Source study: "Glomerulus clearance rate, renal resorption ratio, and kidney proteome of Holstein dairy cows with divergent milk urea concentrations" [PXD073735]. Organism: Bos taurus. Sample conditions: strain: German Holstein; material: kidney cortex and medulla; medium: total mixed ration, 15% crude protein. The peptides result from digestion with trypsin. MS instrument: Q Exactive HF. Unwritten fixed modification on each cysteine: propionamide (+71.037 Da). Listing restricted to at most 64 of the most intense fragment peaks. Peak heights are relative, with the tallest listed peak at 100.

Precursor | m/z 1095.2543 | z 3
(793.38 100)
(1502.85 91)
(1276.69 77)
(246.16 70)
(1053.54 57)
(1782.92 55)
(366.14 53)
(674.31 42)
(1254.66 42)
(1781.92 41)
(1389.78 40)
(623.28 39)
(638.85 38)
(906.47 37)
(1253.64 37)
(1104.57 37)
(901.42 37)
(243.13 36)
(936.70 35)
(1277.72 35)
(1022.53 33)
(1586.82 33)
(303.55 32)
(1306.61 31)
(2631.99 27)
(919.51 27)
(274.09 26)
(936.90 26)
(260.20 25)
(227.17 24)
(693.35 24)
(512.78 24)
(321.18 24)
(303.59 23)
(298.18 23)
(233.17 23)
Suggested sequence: GIPLTLSHQTEVILPVTGSSSIFLGIDFDAR, probable
Elemental formula: C149H239N37O46; Calculated monoisotopic mass: 3282.7500 Da; Intensity explained: 51%; Bond coverage: 9 of 30; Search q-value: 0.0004; Taxon: Bos taurus; Neutral mass: 3282.741 Da
Interpreted peaks:
227.17,int IL
246.16,y2
298.18,int PVT
623.28,y5
638.85,b12^2+
793.38,y7
906.47,y8
1053.54,y9
1253.64,y11
1276.69,b12
1389.78,b13
1502.85,b14
1781.92,y17
1782.92,y17 isotope